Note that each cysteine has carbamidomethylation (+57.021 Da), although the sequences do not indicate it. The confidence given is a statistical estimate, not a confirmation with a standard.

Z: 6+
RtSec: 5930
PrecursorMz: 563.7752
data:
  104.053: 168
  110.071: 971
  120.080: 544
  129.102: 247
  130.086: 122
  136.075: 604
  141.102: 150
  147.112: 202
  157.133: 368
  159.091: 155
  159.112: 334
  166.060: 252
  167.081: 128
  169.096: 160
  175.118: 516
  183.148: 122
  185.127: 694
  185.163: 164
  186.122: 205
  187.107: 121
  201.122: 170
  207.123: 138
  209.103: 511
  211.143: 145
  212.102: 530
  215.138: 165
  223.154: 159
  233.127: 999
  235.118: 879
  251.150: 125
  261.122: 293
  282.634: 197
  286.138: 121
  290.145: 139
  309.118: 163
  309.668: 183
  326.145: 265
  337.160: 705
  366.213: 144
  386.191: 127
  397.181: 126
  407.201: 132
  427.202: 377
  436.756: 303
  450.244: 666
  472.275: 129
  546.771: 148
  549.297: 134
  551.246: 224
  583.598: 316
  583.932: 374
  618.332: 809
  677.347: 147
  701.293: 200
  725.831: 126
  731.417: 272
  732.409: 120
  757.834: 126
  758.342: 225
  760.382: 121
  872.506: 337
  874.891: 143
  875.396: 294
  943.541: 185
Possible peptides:
* AHQLPALPYPNNALEPHIDETTM(+15.99)MIHHDR (0.50)
* AHQLPALPYPNNALEPHIDETTMM(+15.99)IHHDR (0.45)
These differ only in where the modification sits.
Marked peaks (top candidate):
int. PY-CO: 233.127
immonium H: 110.071
int. PH: 235.118
b(6): 618.332
b(3): 337.160
int. AL: 185.127
b(4): 450.244
immonium Y: 136.075
int. PN: 212.102
y(1): 175.118
b(2): 209.103
y(3): 427.202
y(14) 3+ iso1: 583.932
int. AL-CO: 157.133
y(14) 3+: 583.598
y(14) 2+ iso1: 875.396
int. PY: 261.122
b(7): 731.417
int. PNN: 326.145
y(12) 2+ iso1: 758.342
y(13) 3+: 551.246
y(11) 2+: 701.293
y(4) 2+: 282.634
b(6) 2+: 309.668
immonium M: 104.053
int. PA: 169.096
int. HI-CO: 223.154
int. PA-CO: 141.102
y(5): 677.347
int. LP: 211.143
b(7) 2+: 366.213
y(14) 2+: 874.891
y(2): 290.145
int. PH-CO: 207.123
int. PNNA: 397.181
y(12) 2+: 757.834
int. HI: 251.150
int. LP-CO: 183.148

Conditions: Enzyme used for proteolysis: trypsin. Spectra were acquired by HCD fragmentation; the instrument was Q Exactive.